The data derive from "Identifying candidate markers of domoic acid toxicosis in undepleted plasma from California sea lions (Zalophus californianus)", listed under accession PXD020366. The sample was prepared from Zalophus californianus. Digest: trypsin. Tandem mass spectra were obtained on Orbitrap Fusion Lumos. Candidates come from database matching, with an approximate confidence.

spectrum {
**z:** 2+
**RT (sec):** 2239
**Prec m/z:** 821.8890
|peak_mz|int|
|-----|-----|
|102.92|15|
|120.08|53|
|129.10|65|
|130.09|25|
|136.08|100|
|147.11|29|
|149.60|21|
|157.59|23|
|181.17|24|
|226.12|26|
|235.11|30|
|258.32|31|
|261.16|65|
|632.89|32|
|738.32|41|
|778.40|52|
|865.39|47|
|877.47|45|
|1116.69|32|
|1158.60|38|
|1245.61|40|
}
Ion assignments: 147.11 y1 +K, 261.16 y2 +N, 778.40 y7, 877.47 y8 +V, 1245.61 y12, 235.11 b2 +FS, 865.39 b8, 129.10 y1-H2O, 130.09 y1-NH3, 120.08 immonium F, 136.08 immonium Y
Likeliest peptide: FSYSSGHVTLSSENK - fairly confident, 90%
PTMs: none; Formula: C71H107N19O26; Monoisotopic mass: 1641.7635 Da; Mass error: -0.0 ppm; Intensity explained: 66%; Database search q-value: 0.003; Protein: Complement C5 (C5, A0A6J2EZS2); Residues: 64-78; Taxon: Zalophus californianus